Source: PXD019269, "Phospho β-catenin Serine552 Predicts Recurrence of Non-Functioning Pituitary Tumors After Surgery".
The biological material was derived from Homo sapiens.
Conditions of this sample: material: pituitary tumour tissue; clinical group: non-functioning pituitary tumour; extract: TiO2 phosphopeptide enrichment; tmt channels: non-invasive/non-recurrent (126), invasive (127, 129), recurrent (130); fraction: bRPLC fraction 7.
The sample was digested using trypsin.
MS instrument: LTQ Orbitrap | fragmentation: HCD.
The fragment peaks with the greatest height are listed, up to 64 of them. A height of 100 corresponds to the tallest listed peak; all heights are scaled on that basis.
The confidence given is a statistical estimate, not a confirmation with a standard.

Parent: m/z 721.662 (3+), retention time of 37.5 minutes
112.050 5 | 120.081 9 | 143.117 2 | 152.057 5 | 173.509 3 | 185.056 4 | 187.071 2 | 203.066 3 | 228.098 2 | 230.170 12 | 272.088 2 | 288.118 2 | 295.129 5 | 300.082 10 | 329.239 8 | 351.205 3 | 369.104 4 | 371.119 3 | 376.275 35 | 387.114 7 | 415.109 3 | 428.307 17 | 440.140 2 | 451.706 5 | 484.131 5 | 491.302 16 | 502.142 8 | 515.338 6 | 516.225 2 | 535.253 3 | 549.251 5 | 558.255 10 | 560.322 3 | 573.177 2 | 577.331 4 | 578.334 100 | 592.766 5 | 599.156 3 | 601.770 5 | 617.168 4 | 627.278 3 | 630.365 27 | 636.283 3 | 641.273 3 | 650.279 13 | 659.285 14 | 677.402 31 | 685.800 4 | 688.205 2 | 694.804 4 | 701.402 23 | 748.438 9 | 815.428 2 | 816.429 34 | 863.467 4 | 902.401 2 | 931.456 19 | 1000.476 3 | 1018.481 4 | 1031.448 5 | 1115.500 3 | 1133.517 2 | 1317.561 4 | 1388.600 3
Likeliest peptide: [TMT6plex]-VVSDADDSDS[Phospho]DAVSDK[TMT6plex]
Confidence: 80%
Runners-up: [TMT6plex]-VVSDADDS[Phospho]DSDAVSDK[TMT6plex], 20%
Localization is not certain.
Source protein: Protein IWS1 homolog (IWS1, Q96ST2); Position in protein: 413-428; Precursor neutral mass: 2161.964 Da
Peak annotations for the first candidate: 185.056 (internal SD-H2O), 187.071 (internal DA), 203.066 (internal SD), 230.170 (tag ion), 329.239 (b(1)), 376.275 (y(1)), 428.307 (b(2)), 491.302 (y(2)), 515.338 (b(3)), 560.322 (y(3)-H2O), 578.334 (y(3)), 630.365 (b(4)), 677.402 (y(4)), 701.402 (b(5)), 748.438 (y(5)), 816.429 (b(6)), 863.467 (y(6)), 931.456 (b(7)), 1000.476 (b(8)-H2O), 1018.481 (b(8)), 1115.500 (b(9)-H2O), 1133.517 (b(9)), 1317.561 (b(11)-H3PO4), 1388.600 (b(12)-H3PO4)